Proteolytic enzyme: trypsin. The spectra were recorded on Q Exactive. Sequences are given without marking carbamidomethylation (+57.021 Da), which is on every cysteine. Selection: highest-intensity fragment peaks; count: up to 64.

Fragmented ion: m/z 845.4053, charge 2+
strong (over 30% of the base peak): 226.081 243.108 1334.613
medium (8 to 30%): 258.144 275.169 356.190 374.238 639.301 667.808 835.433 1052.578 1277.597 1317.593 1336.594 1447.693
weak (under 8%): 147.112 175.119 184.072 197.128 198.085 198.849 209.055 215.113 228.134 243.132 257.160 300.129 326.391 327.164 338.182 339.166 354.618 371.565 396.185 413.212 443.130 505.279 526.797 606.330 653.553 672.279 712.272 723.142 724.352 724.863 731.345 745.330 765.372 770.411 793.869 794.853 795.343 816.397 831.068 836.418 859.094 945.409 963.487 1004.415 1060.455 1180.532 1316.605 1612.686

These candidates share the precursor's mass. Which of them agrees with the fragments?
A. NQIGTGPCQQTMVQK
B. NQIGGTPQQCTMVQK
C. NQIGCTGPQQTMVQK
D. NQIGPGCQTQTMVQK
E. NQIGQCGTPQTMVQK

Chosen: D (NQIGPGCQTQTMVQK). Matched b and y ions by option: 14 for A, 14 for B, 14 for C, 17 for D and 14 for E.

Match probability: 99%
Peak labels: 147.11 = y1, 215.11 = a2, 226.08 = b2-NH3, 228.13 = internal VQ, 243.11 = b2, 257.16 = y2-H2O, 258.14 = y2-NH3, 275.17 = y2, 338.18 = b3-H2O, 339.17 = b3-NH3, 356.19 = b3, 374.24 = y3, 396.19 = b4-NH3, 413.21 = b4, 505.28 = y4, 606.33 = y5, 639.30 = y11++, 667.81 = y12++, 724.35 = y13++, 835.43 = y7, 963.49 = y8, 1180.53 = y10, 1277.60 = y11, 1316.61 = y12-H2O, 1317.59 = y12-NH3, 1334.61 = y12, 1447.69 = y13